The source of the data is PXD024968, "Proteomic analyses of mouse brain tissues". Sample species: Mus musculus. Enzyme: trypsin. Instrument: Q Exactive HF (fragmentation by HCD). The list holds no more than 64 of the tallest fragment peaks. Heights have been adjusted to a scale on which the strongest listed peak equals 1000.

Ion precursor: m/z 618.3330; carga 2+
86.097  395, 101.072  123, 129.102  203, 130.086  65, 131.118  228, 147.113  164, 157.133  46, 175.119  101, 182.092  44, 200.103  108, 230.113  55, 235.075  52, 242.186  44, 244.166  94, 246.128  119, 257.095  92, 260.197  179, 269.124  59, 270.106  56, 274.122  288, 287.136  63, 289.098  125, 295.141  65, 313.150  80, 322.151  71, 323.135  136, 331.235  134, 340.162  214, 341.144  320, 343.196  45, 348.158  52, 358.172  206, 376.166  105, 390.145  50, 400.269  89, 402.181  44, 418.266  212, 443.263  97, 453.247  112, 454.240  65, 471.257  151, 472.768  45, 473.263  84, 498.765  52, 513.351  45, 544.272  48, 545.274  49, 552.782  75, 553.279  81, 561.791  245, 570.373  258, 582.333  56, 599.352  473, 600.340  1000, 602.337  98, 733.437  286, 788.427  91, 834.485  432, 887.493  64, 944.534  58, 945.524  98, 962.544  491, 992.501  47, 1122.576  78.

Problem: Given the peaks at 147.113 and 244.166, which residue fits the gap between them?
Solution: A difference of 97.053 is observed; it matches proline (P), residue mass 97.053.

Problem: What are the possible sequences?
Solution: IC[Carbamidomethyl]QTYGLRPK - almost certain, 99%

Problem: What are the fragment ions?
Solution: y1 = 147.113, y2 = 244.166, y3 = 400.269, y4 = 513.351, y5 = 570.373, y6 = 733.437, y7 = 834.485, y8 = 962.544, y9 = 1122.576, y9 2+ = 561.791, b2 = 274.122, b3 = 402.181, b8 = 992.501, y1-H2O = 129.102, y1-NH3 = 130.086, y8-H2O = 944.534, y8-NH3 = 945.524, y8-H2O 2+ = 472.768, y8-NH3 2+ = 473.263, y9-H2O 2+ = 552.782, y9-NH3 2+ = 553.279, a2 = 246.128, int(C[Carbamidomethyl]QT) = 390.145, imm. L/I = 86.097, imm. Q = 101.072

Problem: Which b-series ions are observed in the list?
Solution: b2, b3 and b8.

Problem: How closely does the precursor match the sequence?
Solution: The computed m/z is 618.3319; the error is therefore +1.8 ppm.

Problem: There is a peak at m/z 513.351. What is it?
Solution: The peak at m/z 513.351 belongs to y4, i.e. the last 4 residues (LRPK), charge 1+.

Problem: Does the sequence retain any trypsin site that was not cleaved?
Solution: It has none.